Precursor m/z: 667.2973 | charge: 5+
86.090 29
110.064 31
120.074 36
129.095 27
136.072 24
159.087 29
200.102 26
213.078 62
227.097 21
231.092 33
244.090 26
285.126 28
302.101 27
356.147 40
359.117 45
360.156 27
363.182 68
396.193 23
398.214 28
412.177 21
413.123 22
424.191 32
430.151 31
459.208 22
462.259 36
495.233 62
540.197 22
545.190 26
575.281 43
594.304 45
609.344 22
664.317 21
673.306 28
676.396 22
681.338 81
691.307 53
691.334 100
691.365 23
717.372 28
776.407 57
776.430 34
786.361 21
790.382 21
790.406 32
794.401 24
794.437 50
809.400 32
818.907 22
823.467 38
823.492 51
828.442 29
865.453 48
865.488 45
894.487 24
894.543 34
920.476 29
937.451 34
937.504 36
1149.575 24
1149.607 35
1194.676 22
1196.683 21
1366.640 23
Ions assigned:
* 363.182 = y3
* 462.259 = y4
* 691.334 = y6
* 790.406 = y7
* 937.451 = y8
* 575.281 = y10++
* 424.191 = b5
* 495.233 = b6
* 594.304 = b7
* 681.338 = b8
* 794.401 = b9
* 865.453 = b10
* 673.306 = y6-H2O
* 776.407 = b9-H2O
* 200.102 = internal AGA
* 302.101 = internal DDA
* 360.156 = internal PDF
Call: ASAGHAVSIAQDDAGADDWETDPDFVNDVSEK
Estimated confidence: strong
Modifications: none; Molecular formula: C140H206N38O57; Calculated mass: 3331.4389 Da; Precursor mass error: +3.4 ppm; Taxon: Homo sapiens; Observed mass: 3331.450 Da; Order taken from the database: A1-H5, Q11-D22, P23-D24, N27-D28, S30-K32

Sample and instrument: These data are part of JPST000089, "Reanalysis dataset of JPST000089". The sample originates from Homo sapiens. Peptides were identified with three search engines combined by a search-engine-independent score at 1% false discovery rate. Runs appear to be repeated analyses of one cell line without experimental groups. Sample conditions: strain: TIG-120; material: dermal fibroblast cells. The digesting enzyme was trypsin. Note that the instrument was TripleTOF 5600.